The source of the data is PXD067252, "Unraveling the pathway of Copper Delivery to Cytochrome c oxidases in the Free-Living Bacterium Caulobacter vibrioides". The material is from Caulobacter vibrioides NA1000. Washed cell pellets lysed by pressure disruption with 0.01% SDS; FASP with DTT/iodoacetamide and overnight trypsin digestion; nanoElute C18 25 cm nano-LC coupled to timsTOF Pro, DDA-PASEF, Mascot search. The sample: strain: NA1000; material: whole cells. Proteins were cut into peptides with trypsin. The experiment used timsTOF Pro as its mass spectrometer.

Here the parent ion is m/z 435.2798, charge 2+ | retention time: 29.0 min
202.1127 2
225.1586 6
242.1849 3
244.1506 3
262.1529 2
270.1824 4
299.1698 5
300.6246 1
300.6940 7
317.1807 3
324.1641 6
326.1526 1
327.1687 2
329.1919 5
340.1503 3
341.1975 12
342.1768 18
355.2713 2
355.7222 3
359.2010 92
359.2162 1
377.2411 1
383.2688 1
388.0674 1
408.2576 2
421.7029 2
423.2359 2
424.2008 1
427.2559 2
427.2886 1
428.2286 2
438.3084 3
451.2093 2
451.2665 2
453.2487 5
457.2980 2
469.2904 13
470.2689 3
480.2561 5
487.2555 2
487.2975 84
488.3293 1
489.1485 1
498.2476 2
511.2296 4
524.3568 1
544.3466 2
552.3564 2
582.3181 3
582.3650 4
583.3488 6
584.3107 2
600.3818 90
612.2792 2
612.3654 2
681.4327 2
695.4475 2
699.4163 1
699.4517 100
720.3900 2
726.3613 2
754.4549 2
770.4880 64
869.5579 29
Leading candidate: VAVIKPSR
Chance of being right: 99%
Alternative assignments: none found
Elemental formula: C39H72N12O10
Theoretical neutral mass: 868.5494 Da
Error: -5.0 ppm
Matched intensity: 85%
Bond coverage: 7 of 7
Peak assignments:
mz,ion
262.1529,y2
359.2010,y3
487.2975,y4
244.1506,y4^2
600.3818,y5
300.6940,y5^2
699.4517,y6
770.4880,y7
270.1824,b3
383.2688,b4
695.4475,b7
341.1975,y3-H2O
342.1768,y3-NH3
469.2904,y4-H2O
470.2689,y4-NH3
582.3650,y5-H2O
583.3488,y5-NH3
681.4327,y6-H2O
377.2411,y7-NH3^2
242.1849,a3
355.2713,a4
869.5579,precursor
438.3084,internal-VIKP